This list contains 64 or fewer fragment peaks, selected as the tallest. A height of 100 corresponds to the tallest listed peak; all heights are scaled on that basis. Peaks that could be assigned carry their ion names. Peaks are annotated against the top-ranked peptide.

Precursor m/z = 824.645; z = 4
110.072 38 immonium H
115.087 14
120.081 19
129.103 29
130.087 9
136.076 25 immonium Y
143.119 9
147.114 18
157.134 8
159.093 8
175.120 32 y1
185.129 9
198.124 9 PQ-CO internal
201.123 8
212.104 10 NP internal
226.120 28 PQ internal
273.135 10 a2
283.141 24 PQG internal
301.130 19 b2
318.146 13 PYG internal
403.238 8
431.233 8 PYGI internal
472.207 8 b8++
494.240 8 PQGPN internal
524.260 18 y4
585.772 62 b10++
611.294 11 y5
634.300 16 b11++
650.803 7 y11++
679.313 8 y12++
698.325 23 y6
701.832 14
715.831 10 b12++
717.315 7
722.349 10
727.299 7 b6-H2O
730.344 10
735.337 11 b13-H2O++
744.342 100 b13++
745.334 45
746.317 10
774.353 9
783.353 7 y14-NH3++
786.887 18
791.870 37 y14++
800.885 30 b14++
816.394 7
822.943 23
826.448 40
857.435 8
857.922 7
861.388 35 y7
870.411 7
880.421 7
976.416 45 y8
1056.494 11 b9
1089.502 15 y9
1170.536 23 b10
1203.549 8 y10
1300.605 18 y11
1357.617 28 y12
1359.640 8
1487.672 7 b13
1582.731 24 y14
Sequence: HYYGSHPTINPYGIIPQGPNIDYSSPHDR, 99%
Formula: C149H211N41O45 | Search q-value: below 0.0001 | Order not fixed by the main ion series: H1-Y2, Y3-T8, P16-Q17, P26-D28

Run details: Digestion enzyme: trypsin. Fragmentation was carried out by HCD.